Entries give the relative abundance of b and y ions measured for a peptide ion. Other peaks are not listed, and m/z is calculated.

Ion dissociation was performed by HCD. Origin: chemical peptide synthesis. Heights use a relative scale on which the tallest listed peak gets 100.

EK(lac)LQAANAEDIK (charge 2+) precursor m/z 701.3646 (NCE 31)
147.1128 ... 27.7 y1
260.1969 ... 32.6 y2
330.1660 ... 100.0 b2
375.2238 ... 13.9 y3
416.2140 ... 1.2 y8^2+
443.2500 ... 28.7 b3
480.2433 ... 5.3 y9^2+
504.2664 ... 14.0 y4
514.2563 ... 2.0 b9^2+
536.7853 ... 0.1 y10^2+
571.3086 ... 5.4 b4
575.3035 ... 21.8 y5
636.8433 ... 1.7 y11^2+
642.3457 ... 3.8 b5
689.3464 ... 38.5 y6
713.3828 ... 1.7 b6
760.3835 ... 69.6 y7
827.4258 ... 0.4 b7
831.4207 ... 85.4 y8
898.4629 ... 0.2 b8
959.4792 ... 34.0 y9
1072.5634 ... 18.3 y10

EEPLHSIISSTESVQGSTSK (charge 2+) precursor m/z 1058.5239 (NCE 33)
147.1128 ... 13.8 y1
234.1448 ... 24.5 y2
259.0925 ... 43.5 b2
335.1925 ... 24.6 y3
356.1452 ... 18.9 b3
422.2245 ... 22.8 y4
469.2293 ... 7.1 b4
479.2460 ... 79.8 y5
606.2882 ... 38.1 b5
607.3046 ... 62.7 y6
693.3203 ... 44.3 b6
706.3730 ... 26.7 y7
793.4050 ... 44.8 y8
806.4043 ... 30.4 b7
824.4128 ... 35.7 y16^2+
919.4883 ... 23.5 b8
922.4476 ... 16.9 y9
929.4813 ... 34.1 y18^2+
985.4711 ... 3.9 b19^2+
994.0026 ... 2.9 y19^2+
1006.5204 ... 7.2 b9
1023.4953 ... 28.3 y10
1110.5273 ... 33.0 y11
1197.5593 ... 100.0 y12
1310.6434 ... 79.6 y13
1323.6427 ... 4.3 b12
1410.6747 ... 5.9 b13
1423.7275 ... 34.5 y14
1509.7432 ... 7.4 b14
1510.7595 ... 89.6 y15
1637.8018 ... 4.7 b15
1647.8184 ... 17.2 y16

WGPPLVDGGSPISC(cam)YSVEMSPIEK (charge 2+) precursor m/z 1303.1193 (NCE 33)
147.1128 ... 22.5 y1
244.1080 ... 20.0 b2
276.1554 ... 20.6 y2
486.2922 ... 100.0 y4
551.2977 ... 20.8 b5
573.3243 ... 54.6 y5
833.4073 ... 59.2 y7
932.4758 ... 25.2 y8
1181.5688 ... 97.9 y22^2+
1429.6338 ... 29.7 y12
1639.7706 ... 51.5 y14
1840.8456 ... 32.9 y17

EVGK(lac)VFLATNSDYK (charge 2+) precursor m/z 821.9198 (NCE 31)
147.1128 ... 44.7 y1
229.1183 ... 52.3 b2
310.1761 ... 19.5 y2
425.2031 ... 16.1 y3
456.2271 ... 0.7 y8^2+
486.2558 ... 20.3 b4
512.2351 ... 15.7 y4
585.3243 ... 5.5 b5
626.2780 ... 13.1 y5
727.3257 ... 32.2 y6
732.3926 ... 1.4 b6
798.3629 ... 52.9 y7
845.4767 ... 3.1 b7
911.4469 ... 29.7 y8
1017.5615 ... 3.9 b9
1058.5153 ... 100.0 y9
1157.5837 ... 73.1 y10
1218.6365 ... 3.8 b11
1357.6998 ... 6.4 y11
1414.7213 ... 5.3 y12
1496.7268 ... 0.7 b13